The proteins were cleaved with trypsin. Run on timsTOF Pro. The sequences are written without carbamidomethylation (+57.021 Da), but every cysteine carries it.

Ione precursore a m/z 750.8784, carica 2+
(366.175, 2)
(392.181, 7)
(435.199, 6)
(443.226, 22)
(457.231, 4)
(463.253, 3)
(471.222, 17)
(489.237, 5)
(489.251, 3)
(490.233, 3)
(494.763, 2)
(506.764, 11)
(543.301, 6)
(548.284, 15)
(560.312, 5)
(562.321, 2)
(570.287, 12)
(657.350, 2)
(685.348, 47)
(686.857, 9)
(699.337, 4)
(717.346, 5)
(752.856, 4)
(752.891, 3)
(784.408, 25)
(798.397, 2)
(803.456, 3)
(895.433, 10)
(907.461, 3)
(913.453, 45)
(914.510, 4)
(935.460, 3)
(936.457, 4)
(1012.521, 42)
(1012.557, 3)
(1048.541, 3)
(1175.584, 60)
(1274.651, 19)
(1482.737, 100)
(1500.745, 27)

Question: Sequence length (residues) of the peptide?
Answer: The peptide has 12 residues.

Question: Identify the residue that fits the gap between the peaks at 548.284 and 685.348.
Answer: Peak-to-peak difference 137.064; matches histidine (H), residue mass 137.059.

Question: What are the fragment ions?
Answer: 435.199 = y3 +MER, 548.284 = y4 +I, 685.348 = y5 +H, 784.408 = y6 +V, 913.453 = y7 +E, 457.231 = y7^2+, 1012.521 = y8 +V, 506.764 = y8^2+, 1175.584 = y9 +Y, 1274.651 = y10 +V, 489.237 = b4, 717.346 = b6 +VE, 895.433 = y7-H2O, 471.222 = b4-H2O, 570.287 = b5-H2O, 699.337 = b6-H2O, 798.397 = b7-H2O, 935.460 = b8-H2O, 1048.541 = b9-H2O, 1500.745 = prec, 366.175 = internal-EVH, 392.181 = internal-YVE

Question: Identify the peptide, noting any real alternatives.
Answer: EPVYVEVHIMER [very high]

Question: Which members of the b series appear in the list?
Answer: b4 and b6.

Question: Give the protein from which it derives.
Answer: Zona pellucida sperm-binding protein 4 (LOC113118715, A0A6P6REM1, Carassius auratus), residues 538 to 549; number of other genes with the same peptide: 49.

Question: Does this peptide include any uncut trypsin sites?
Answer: Zero.